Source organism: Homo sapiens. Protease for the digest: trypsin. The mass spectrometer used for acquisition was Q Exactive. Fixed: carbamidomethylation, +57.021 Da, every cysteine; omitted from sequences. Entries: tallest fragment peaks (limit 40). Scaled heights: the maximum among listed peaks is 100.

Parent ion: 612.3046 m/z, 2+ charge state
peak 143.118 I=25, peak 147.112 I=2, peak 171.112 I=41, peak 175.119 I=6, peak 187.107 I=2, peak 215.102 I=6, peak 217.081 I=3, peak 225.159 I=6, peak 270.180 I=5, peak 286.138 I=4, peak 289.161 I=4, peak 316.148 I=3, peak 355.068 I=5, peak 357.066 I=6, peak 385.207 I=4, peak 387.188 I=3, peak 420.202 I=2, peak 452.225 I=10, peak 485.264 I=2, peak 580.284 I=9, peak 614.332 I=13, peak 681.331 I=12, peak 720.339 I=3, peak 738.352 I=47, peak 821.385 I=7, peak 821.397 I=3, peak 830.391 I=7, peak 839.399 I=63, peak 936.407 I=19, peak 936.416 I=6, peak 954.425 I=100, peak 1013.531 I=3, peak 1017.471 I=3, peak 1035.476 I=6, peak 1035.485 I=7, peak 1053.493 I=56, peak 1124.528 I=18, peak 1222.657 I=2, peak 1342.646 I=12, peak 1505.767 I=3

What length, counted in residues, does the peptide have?
The peptide is 11 residues long.

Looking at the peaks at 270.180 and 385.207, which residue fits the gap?
gap=115.027; residue=aspartate (D); residue mass=115.027

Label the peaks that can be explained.
a2 = 143.118, b2 = 171.112, y1 = 175.119, internal-VD-CO = 187.107, internal-VD = 215.102, internal-DT = 217.081, b3 = 270.180, internal-AVD = 286.138, y2 = 289.161, internal-VDT = 316.148, b4 = 385.207, internal-AVDT = 387.188, y7^2+ = 420.202, y3 = 452.225, y4 = 580.284, y5 = 681.331, y6-H2O = 720.339, y6 = 738.352, y7-H2O = 821.385, y7 = 839.399, y8-H2O = 936.416, y8 = 954.425, y9-H2O = 1035.485, y9 = 1053.493, y10 = 1124.528

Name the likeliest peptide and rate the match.
VAVDTGTQYNR 99%

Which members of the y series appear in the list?
y1, y2, y3, y4, y5, y6, y7, y8, y9 and y10.